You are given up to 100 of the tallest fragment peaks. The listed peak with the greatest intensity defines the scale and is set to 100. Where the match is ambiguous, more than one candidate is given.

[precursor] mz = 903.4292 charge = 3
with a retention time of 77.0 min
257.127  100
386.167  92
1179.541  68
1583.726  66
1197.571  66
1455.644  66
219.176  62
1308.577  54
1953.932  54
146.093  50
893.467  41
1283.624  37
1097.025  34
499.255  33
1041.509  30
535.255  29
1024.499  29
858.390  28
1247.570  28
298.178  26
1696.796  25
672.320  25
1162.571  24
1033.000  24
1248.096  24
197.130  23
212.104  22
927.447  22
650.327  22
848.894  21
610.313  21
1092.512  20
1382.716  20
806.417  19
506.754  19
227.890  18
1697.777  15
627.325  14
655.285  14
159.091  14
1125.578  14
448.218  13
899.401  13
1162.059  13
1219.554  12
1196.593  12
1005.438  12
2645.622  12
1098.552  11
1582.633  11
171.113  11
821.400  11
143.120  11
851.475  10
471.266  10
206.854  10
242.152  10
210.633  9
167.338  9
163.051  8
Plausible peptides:
* [+57.0215]-AQELQQTGVLGAFESSFWHMQEK (0.70)
Precursor neutral mass: 2707.266 Da
Ion assignments:
internal LG-CO	143.120
imm. W	159.091
internal LG	171.113
internal LQ	242.152
b2	257.127
b3	386.167
b4	499.255
y4	535.255
b5	627.325
y5-NH3	655.285
y5	672.320
y14++	848.894
y6	858.390
y18-NH3++	1033.000
y18++	1041.509
y8	1092.512
y19-NH3++	1097.025
b10	1125.578
y20++	1162.059
y20++ iso1	1162.571
y9	1179.541
y10	1308.577
b13-H2O	1382.716
y11	1455.644
y13	1583.726
y14	1696.796
y17	1953.932

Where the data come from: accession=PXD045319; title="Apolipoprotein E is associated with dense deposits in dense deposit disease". Sample source (organism): Homo sapiens. Sample conditions: material: laser-microdissected glomeruli (FFPE kidney biopsy); clinical group: dense deposit disease. The peptides come from proteins digested with trypsin.